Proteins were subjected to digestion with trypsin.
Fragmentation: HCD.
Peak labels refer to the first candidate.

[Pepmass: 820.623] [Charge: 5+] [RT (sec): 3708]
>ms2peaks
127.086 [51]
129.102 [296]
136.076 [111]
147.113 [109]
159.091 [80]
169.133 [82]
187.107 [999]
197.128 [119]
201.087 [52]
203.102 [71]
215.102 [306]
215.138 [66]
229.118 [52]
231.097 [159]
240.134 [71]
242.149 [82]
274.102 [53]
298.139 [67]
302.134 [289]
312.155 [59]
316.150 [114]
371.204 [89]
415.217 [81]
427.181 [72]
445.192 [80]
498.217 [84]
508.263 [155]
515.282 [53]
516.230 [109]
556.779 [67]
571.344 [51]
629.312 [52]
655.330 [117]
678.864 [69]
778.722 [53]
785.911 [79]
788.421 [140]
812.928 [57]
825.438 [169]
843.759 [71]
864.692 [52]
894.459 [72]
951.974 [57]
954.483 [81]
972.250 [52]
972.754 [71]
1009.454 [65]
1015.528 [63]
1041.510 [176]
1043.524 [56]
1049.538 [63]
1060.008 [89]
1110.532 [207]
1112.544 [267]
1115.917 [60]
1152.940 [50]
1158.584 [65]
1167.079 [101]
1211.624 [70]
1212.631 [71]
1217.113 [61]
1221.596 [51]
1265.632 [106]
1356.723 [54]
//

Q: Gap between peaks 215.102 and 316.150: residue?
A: Difference 101.048, in line with threonine (T) (residue mass 101.048).

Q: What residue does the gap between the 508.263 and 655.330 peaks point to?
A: A gap of 147.067 fits phenylalanine (F), residue mass 147.068.

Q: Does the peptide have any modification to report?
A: None.

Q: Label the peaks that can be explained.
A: 129.102 -> y1-H2O; 136.076 -> Imm-Y; 147.113 -> y1; 159.091 -> Imm-W; 169.133 -> internal-PV-CO; 187.107 -> a2; 197.128 -> internal-PV; 201.087 -> internal-EA; 203.102 -> internal-TE-CO; 215.102 -> b2; 215.138 -> internal-LT; 229.118 -> internal-DL; 231.097 -> internal-TE; 242.149 -> internal-IQ; 274.102 -> internal-SEG; 298.139 -> b3-H2O; 302.134 -> internal-TEA; 316.150 -> b3; 371.204 -> y3; 415.217 -> internal-TEAI; 427.181 -> b4-H2O; 445.192 -> b4; 498.217 -> b5-H2O; 508.263 -> y4; 515.282 -> internal-KEKE; 516.230 -> b5; 556.779 -> y10^2; 629.312 -> b6; 655.330 -> y5; 785.911 -> b13^2; 812.928 -> y15^2; 825.438 -> y7; 843.759 -> y23^3; 894.459 -> y16^2; 951.974 -> y17^2; 954.483 -> y8; 1041.510 -> y9; 1060.008 -> y19^2; 1110.532 -> y20^2; 1112.544 -> y10; 1167.079 -> y21^2; 1211.624 -> y11; 1212.631 -> y11 13C

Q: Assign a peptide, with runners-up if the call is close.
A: DVTEAIQWIKEKEPVLTSEDYGKDLVASEGLFHSHK [0.99]